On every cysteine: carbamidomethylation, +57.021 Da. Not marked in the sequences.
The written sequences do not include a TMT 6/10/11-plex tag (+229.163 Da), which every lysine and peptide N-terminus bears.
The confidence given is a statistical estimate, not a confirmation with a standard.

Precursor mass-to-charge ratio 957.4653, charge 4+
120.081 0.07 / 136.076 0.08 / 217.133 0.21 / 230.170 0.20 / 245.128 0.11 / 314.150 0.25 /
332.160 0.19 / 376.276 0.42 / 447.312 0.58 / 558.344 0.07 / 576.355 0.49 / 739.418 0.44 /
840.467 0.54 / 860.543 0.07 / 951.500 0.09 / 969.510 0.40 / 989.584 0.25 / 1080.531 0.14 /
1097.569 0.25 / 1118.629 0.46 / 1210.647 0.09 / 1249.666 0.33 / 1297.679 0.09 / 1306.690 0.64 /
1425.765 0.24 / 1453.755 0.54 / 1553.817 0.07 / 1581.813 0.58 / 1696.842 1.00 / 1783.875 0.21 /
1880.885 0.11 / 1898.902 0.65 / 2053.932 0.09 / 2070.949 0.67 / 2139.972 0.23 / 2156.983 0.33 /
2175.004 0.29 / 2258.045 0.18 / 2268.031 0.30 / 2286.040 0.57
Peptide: CKLEEMGFQDSDGDSQPFSLQETYEAK - very strong
Monoisotopic mass: 3825.8322 Da; Species: Homo sapiens
Fragment annotation:
mz,ion
120.081,immonium F
136.076,immonium Y
217.133,internal PF-CO
230.170,cleaved tag
245.128,internal PF
314.150,internal PFS-H2O
332.160,internal PFS
376.276,y1
447.312,y2
558.344,y3-H2O
576.355,y3
739.418,y4
840.467,y5
860.543,b3
951.500,y6-H2O
969.510,y6
989.584,b4
1080.531,y7-NH3
1097.569,y7
1118.629,b5
1210.647,y8
1249.666,b6
1297.679,y9
1306.690,b7
1425.765,a8
1453.755,b8
1553.817,a9
1581.813,b9
1696.842,b10
1783.875,b11
1880.885,b12-H2O
1898.902,b12
2053.932,b14-NH3
2070.949,b14
2139.972,b15-H2O
2258.045,a16
2268.031,b16-H2O
2286.040,b16

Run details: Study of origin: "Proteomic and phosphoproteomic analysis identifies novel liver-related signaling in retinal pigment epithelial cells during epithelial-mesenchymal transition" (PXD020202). organism=Homo sapiens. Sample conditions: strain: hiPSC-derived retinal pigment epithelium (from IMR-90 fibroblast iPSCs); material: cells. Proteolytic enzyme: trypsin. The peptides were measured on Q Exactive. Note that fragments of known charge are reported as if singly charged.